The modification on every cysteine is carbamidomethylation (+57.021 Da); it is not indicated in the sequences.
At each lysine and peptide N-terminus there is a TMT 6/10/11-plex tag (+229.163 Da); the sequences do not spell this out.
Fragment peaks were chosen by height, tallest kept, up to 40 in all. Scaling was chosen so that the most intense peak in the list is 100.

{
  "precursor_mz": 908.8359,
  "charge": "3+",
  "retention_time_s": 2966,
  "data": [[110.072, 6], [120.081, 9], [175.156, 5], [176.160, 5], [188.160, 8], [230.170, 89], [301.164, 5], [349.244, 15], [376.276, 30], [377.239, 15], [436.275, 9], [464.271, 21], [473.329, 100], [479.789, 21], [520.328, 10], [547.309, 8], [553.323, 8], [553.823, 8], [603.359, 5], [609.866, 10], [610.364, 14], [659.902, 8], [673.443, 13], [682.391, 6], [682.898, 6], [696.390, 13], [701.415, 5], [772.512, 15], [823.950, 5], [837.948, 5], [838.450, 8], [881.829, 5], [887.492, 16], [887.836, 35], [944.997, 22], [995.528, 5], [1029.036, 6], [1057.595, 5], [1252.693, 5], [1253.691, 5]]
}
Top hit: FSM[Oxidation]PGFKGEGPEVDVSLPK, probability 0.25; FSMP[Oxidation]GFKGEGPEVDVSLPK, probability 0.10
Too few site-determining ions to place the modification firmly.
Labelled peaks (top candidate): 473.329 y2; 230.170 cleaved tag; 376.276 y1; 464.271 b2; 377.239 b1; 349.244 a1; 772.512 y5; 673.443 y4; 436.275 a2; 120.081 imm. F; 547.309 b3-CH4SO; 1057.595 y16++; 1253.691 b7-NH3 M+1; 1252.693 b7-NH3

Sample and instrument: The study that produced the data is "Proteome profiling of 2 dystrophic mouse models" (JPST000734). Source organism: Mus musculus. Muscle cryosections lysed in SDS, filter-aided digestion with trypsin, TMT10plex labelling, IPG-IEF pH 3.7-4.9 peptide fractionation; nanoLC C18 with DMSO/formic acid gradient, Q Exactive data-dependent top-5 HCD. The digestion used trypsin. MS2 spectra: HCD, acquired on Q Exactive.